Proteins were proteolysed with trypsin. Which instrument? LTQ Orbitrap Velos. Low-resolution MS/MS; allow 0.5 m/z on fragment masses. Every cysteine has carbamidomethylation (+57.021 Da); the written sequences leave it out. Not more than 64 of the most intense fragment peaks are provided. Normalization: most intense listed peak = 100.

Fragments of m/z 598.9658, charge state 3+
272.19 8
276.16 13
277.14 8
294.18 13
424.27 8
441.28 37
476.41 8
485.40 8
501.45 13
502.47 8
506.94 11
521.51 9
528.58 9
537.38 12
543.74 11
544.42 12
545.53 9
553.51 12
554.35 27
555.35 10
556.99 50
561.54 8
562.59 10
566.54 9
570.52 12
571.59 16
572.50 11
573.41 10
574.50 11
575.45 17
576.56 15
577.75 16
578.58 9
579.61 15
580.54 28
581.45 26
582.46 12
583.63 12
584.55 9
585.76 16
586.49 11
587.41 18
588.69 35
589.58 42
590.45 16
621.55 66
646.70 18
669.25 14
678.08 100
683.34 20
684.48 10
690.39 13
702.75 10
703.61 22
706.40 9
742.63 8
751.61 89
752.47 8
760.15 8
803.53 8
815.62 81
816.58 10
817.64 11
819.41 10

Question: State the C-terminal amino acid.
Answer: Phenylalanine (F).

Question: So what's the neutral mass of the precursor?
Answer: Take the m/z, subtract 1.00728, multiply what remains by 3, and you get 1793.876 Da.

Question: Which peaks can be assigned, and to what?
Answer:
y2: 294.18
y3: 441.28
y4: 554.35
y5: 683.34
b5: 485.40
b10²⁺: 521.51
b11²⁺: 556.99
b12²⁺: 621.55
b13²⁺: 678.08
b14²⁺: 751.61
b15²⁺: 815.62
y3-NH3: 424.27
b14-H2O²⁺: 742.63
y4 iso1: 555.35
y5 iso1: 684.48

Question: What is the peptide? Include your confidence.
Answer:
1) KVDAALADKEAELM[Oxidation]QF	99%

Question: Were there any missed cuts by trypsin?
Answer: The peptide has 2, after K1 and K9.

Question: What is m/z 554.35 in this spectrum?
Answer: What appears at m/z 554.35 is y4, namely the last 4 residues (LMQF), charge 1+.

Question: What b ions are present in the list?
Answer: b5, b10, b11, b12, b13, b14 and b15.